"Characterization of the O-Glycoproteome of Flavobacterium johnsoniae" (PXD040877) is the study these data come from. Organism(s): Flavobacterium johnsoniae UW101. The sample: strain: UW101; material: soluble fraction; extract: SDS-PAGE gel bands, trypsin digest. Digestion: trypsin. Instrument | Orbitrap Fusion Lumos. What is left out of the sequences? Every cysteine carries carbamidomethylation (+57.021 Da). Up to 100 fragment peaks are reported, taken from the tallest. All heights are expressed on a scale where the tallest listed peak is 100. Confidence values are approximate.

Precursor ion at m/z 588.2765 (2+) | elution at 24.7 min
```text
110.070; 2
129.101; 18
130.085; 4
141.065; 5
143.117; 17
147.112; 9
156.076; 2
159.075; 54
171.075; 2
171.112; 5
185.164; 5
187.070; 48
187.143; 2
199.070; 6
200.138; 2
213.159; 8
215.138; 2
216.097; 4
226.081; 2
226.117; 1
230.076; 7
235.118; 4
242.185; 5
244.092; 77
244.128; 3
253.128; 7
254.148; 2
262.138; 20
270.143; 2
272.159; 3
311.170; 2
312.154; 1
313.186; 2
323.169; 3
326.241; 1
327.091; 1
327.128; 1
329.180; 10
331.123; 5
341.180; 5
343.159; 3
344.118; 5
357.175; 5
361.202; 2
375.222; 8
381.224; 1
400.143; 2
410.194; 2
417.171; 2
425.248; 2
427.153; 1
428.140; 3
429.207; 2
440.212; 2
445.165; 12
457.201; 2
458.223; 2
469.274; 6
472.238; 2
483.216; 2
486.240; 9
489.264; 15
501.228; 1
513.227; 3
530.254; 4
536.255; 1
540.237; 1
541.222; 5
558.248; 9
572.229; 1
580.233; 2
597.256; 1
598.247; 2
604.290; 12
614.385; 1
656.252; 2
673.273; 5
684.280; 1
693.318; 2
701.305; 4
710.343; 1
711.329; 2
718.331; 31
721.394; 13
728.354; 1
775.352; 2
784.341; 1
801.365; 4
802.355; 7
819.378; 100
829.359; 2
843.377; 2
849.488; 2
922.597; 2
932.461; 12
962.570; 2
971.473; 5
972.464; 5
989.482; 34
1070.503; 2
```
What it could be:
- DAGLTNDNIDK | 0.99
Modified residues: none
Calculated monoisotopic mass: 1174.5466 Da
Bond coverage: 9 of 10
Precursor neutral mass: 1174.538 Da
Ion assignments: 819.378 -> y7, 244.092 -> b3, 159.075 -> a2, 187.070 -> b2, 989.482 -> y9, 718.331 -> y6, 262.138 -> y2, 129.101 -> y1-H2O, 143.117 -> GL-CO internal, 489.264 -> y4, 604.290 -> y5, 445.165 -> TNDN internal, 932.461 -> y8, 329.180 -> a4, 486.240 -> y9-H2O 2+, 147.112 -> y1, 375.222 -> y3, 802.355 -> y7-NH3, 230.076 -> ND internal, 171.112 -> GL internal, 331.123 -> TND internal, 357.175 -> b4, 972.464 -> y9-NH3, 344.118 -> NDN internal, 971.473 -> y9-H2O, 216.097 -> a3, 130.085 -> y1-NH3, 701.305 -> y6-NH3, 801.365 -> y7-H2O, 272.159 -> GLT internal, 244.128 -> y2-H2O, 343.159 -> DNI internal, 458.223 -> b5, 215.138 -> LT internal, 457.201 -> NDNI internal, 226.081 -> b3-H2O, 254.148 -> GLT-H2O internal, 187.143 -> LT-CO internal, 472.238 -> y4-NH3, 410.194 -> y7 2+, 440.212 -> b5-H2O